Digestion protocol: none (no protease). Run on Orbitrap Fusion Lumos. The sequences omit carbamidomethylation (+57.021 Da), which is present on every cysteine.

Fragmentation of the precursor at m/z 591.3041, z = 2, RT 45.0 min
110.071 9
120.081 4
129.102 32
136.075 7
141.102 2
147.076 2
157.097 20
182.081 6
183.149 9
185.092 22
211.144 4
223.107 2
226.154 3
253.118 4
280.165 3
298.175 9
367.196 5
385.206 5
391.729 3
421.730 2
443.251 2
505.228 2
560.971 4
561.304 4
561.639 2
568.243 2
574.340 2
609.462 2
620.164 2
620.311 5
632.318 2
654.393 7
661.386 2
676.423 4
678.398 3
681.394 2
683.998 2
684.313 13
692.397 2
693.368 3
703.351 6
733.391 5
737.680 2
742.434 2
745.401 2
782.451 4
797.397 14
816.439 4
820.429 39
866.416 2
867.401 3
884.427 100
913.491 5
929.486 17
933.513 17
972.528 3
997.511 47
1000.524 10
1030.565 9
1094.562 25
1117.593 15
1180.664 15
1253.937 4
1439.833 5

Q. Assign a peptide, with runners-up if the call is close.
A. SPISIRQM[Oxidation]AY
Est. probability: 0.99

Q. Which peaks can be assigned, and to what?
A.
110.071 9 ?
120.081 4 ?
129.102 32 ?
136.075 7 imm Y
141.102 2 ?
147.076 2 ?
157.097 20 a2+
182.081 6 y1+
183.149 9 internal PI-CO
185.092 22 b2+
211.144 4 internal PI
223.107 2 ?
226.154 3 ?
253.118 4 y2+
280.165 3 b3-H2O+
298.175 9 b3+
367.196 5 b4-H2O+
385.206 5 b4+
391.729 3 b7++
421.730 2 ?
443.251 2 ?
505.228 2 ?
560.971 4 ?
561.304 4 ?
561.639 2 ?
568.243 2 ?
574.340 2 ?
609.462 2 ?
620.164 2 ?
620.311 5 y5-CH4SO+
632.318 2 ?
654.393 7 b6+
661.386 2 ?
676.423 4 ?
678.398 3 ?
681.394 2 ?
683.998 2 ?
684.313 13 y5+
692.397 2 ?
693.368 3 ?
703.351 6 ?
733.391 5 ?
737.680 2 ?
742.434 2 ?
745.401 2 ?
782.451 4 b7+
797.397 14 y6+
816.439 4 ?
820.429 39 y7-CH4SO+
866.416 2 y7-H2O+
867.401 3 y7-NH3+
884.427 100 y7+
913.491 5 ?
929.486 17 b8+
933.513 17 y8-CH4SO+
972.528 3 a9+
997.511 47 y8+
1000.524 10 b9+
1030.565 9 y9-CH4SO+
1094.562 25 y9+
1117.593 15 ?
1180.664 15 ?
1253.937 4 ?
1439.833 5 ?

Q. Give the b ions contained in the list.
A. b2, b3, b4, b6, b7, b8 and b9.

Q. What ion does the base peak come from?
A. The signal at m/z 884.427 corresponds to y7+, namely the last 7 residues (SIRQMAY), charge 1+.

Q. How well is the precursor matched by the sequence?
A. The calculated m/z comes out at 591.3028, for an error of +2.2 ppm.

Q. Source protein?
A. Gamma-secretase subunit APH-1A (APH1A, Q96BI3, Homo sapiens), residues 110 to 119.